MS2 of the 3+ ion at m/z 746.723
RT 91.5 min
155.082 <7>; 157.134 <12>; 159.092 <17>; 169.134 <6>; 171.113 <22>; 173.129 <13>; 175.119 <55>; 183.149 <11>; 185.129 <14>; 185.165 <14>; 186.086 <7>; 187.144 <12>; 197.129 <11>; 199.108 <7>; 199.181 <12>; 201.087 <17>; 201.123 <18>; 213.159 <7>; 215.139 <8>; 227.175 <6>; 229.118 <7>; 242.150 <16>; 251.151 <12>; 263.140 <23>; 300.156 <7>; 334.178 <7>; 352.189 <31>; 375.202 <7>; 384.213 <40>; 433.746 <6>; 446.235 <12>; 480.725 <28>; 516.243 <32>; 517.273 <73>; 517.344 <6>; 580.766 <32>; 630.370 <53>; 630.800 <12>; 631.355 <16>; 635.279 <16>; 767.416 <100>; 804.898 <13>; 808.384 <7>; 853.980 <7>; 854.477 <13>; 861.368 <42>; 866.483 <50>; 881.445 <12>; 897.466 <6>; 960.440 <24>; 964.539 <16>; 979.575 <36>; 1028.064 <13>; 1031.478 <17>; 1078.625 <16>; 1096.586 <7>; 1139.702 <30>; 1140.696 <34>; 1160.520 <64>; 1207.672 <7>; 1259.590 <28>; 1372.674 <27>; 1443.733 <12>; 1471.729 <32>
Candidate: ARYDEPEVAEVLVHLAAAER
Confidence in the match: secure, 99%
Elemental formula: C98H156N28O32; Theoretical neutral mass: 2237.1440 Da; Intensity explained: 67%; Bonds covered: 13 of 19; Taxon: Myxococcus xanthus
Identified fragments: y1 (175.119); y3 (375.202); y4 (446.235); y5 (517.273); y7 (767.416); y7++ (384.213); y8 (866.483); y8++ (433.746); y9 (979.575); y11 (1207.672); b5 (635.279); b7 (861.368); b8 (960.440); b8++ (480.725); b9 (1031.478); b9++ (516.243); b10 (1160.520); b10++ (580.766); b11 (1259.590); b12 (1372.674); b13 (1471.729); b14++ (804.898); y12-NH3++ (631.355); LA-CO internal (157.134); VA internal (171.113); LA internal (185.129); VL-CO internal (185.165); AE internal (201.087); EV-CO internal (201.123); VL internal (213.159); EV internal (229.118); HL internal (251.151); EVA internal (300.156)

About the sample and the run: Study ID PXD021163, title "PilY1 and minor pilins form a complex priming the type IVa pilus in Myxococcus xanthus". The sample originates from Myxococcus xanthus DK 1622. Sample details: strain: DK1622 derivative. Protease used: trypsin. The measurements were made on Q Exactive.